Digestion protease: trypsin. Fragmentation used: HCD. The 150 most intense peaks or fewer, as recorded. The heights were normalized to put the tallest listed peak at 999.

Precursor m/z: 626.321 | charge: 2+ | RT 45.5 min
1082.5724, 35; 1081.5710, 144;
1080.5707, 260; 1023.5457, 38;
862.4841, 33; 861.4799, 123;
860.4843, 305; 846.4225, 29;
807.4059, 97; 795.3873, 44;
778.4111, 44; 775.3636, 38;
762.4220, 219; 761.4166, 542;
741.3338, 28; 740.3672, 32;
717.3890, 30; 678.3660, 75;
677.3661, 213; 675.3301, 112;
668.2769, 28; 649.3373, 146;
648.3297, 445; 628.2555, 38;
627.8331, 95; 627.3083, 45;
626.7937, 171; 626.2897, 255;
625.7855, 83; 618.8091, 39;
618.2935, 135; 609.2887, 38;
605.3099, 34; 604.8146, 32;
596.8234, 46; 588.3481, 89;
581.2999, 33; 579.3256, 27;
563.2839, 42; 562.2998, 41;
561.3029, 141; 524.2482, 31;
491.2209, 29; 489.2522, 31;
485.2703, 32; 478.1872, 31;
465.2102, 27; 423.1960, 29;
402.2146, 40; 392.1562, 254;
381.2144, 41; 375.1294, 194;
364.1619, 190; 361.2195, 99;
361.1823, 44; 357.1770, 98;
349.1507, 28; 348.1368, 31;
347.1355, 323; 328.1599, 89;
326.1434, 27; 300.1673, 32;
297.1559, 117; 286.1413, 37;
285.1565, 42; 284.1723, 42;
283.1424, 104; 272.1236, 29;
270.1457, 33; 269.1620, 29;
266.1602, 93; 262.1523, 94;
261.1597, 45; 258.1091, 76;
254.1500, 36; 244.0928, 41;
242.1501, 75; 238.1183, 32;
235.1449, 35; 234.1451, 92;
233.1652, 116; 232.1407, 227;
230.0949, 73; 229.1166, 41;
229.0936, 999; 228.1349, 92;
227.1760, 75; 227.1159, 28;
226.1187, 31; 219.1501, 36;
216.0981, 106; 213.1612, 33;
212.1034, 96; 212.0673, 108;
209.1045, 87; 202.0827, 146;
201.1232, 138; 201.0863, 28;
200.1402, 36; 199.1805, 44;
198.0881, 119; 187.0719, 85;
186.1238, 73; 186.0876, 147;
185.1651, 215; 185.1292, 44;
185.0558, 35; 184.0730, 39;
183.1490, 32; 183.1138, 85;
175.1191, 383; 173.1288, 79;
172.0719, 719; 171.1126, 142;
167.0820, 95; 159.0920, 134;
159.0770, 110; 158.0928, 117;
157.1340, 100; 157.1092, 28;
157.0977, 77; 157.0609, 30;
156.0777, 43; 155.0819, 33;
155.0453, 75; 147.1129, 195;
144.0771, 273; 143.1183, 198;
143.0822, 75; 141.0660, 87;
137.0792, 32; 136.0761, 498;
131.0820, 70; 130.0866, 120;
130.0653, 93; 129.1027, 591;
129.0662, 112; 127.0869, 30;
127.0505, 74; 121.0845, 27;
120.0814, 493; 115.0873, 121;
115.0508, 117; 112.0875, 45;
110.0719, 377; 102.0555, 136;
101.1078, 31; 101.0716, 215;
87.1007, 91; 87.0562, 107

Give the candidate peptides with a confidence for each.
(+43.01)-QGYVLSSIEGR
Estimated confidence: 99%

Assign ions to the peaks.
Q immonium at 101.0716, E immonium at 102.0555, R-NH3 immonium at 112.0875, Y immonium at 136.0761, Y immonium+i at 137.0792, a1 at 144.0771, y1-H2O at 157.1092, y1-NH3 at 158.0928, EG-CO internal at 159.0770, b1 at 172.0719, LS-CO internal at 173.1288, y1 at 175.1191, LS-H2O internal at 183.1138, VL-CO internal at 185.1651, EG internal at 187.0719, LS internal at 201.1232, b2-NH3 at 212.0673, VL internal at 213.1612, b2 at 229.0936, b2+i at 230.0949, y2 at 232.1407, y3 at 361.1823, a3 at 364.1619, b3-NH3 at 375.1294, y7²⁺ at 381.2144, b3 at 392.1562, b4 at 491.2209, y5 at 561.3029, y6 at 648.3297, y6+i at 649.3373, y7 at 761.4166, y7+i at 762.4220, y8 at 860.4843, y8+i at 861.4799, y8+2i at 862.4841, y9 at 1023.5457, y10 at 1080.5707, y10+i at 1081.5710, y10+2i at 1082.5724

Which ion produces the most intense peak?
m/z 229.0936 is labelled b2, which refers to the first 2 residues (QG), charge 1+.

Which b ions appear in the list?
b1, b2, b3 and b4.

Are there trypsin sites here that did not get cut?
No.

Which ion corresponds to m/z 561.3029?
At m/z 561.3029: y5, corresponding to the last 5 residues (SIEGR), charge 1+.